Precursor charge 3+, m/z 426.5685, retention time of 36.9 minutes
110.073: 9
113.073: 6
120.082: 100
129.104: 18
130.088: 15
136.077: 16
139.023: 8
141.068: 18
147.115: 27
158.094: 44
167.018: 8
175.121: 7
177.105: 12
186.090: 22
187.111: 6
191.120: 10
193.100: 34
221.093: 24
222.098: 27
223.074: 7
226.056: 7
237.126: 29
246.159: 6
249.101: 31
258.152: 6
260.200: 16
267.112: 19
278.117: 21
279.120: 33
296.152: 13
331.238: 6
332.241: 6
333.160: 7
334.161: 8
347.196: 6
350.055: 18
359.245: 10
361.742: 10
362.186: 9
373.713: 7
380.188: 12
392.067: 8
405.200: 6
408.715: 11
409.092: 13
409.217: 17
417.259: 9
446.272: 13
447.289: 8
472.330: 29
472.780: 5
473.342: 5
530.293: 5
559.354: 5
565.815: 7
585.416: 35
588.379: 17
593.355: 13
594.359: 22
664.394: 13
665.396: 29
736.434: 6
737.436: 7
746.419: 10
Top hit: FADANEKLEIK
Probability correct: 0.99
Calculated mass: 1276.6663 Da | Share of listed intensity explained: 21% | Observed mass: 1276.684 Da
Peak identities:
| m/z | ion |
|---|---|
| 120.082 | Imm-F |
| 147.115 | y1 |
| 129.104 | y1-H2O |
| 260.200 | y2 |
| 130.088 | y1-NH3 |
| 191.120 | a2 |
| 565.815 | y10++ |
| 472.780 | y8++ |
| 530.293 | y9++ |

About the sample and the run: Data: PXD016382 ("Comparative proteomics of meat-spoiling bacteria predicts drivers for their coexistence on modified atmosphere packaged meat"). Sample conditions: material: bacterial cells; medium: meat simulation medium; time: exponential growth phase. Proteins were digested with trypsin. The instrument in this experiment was Q Exactive HF-X; ions were fragmented by HCD.